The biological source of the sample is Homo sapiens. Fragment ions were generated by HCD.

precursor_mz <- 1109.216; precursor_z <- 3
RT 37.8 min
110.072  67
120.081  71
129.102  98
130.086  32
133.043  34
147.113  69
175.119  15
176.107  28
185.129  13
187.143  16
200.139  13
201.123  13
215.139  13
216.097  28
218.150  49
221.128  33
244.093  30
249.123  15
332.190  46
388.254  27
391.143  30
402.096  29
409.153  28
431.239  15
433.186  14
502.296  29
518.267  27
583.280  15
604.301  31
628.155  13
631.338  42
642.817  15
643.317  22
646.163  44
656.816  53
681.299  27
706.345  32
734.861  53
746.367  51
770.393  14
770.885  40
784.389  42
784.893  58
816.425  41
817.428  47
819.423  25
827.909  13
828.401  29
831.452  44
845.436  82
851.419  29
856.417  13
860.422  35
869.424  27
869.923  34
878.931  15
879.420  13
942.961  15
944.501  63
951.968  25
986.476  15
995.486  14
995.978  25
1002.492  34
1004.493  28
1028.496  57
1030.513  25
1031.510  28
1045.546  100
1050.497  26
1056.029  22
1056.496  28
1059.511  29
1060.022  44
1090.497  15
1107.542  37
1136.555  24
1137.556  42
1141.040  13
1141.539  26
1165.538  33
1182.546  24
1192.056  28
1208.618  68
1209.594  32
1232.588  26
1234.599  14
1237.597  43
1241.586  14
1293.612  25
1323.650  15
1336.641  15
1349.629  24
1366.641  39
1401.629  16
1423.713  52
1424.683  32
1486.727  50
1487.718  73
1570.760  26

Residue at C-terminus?
Lysine, i.e. K.

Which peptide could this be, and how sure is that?
FTC(cam)SGKPIHHFVGVSTFSQYTVVDENAVAK, secure

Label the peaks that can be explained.
110.072 -> H immonium | 120.081 -> F immonium | 129.102 -> y1-18 | 130.086 -> y1-17 | 133.043 -> C(cam) immonium | 147.113 -> y1 | 200.139 -> y2-18 | 201.123 -> y2-17 | 216.097 -> int SQ | 218.150 -> y2 | 221.128 -> a2 | 244.093 -> int EN | 249.123 -> b2 | 388.254 -> y4 | 391.143 -> b3-18 | 409.153 -> b3 | 433.186 -> int C(cam)SGK | 502.296 -> y5 | 583.280 -> b10^2 | 631.338 -> y6 | 656.816 -> b11^2 | 681.299 -> b6 | 706.345 -> b12^2 | 734.861 -> b13^2 | 746.367 -> y7 | 784.389 -> b14^2 | 784.893 -> b14^2 13C | 827.909 -> b15^2 | 828.401 -> y8-17 | 845.436 -> y8 | 869.424 -> b16-18^2 | 869.923 -> b16-17^2 | 942.961 -> b17-18^2 | 944.501 -> y9 | 951.968 -> b17^2 | 986.476 -> b18-18^2 | 995.486 -> b18^2 | 1028.496 -> b9 | 1045.546 -> y10 | 1050.497 -> b19-18^2 | 1059.511 -> b19^2 | 1137.556 -> a10 | 1141.040 -> b20^2 | 1141.539 -> b20^2 13C | 1165.538 -> b10 | 1182.546 -> b21-18^2 | 1208.618 -> y11 | 1209.594 -> y22-17^2 | 1232.588 -> b22-17^2 | 1423.713 -> y13 | 1570.760 -> y14

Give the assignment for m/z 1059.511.
The peak at m/z 1059.511 comes from b19^2, that is, the first 19 residues (FTCSGKPIHHFVGVSTFSQ), charge 2+.

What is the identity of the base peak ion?
m/z 1045.546 is y10: the last 10 residues (TVVDENAVAK), charge 1+.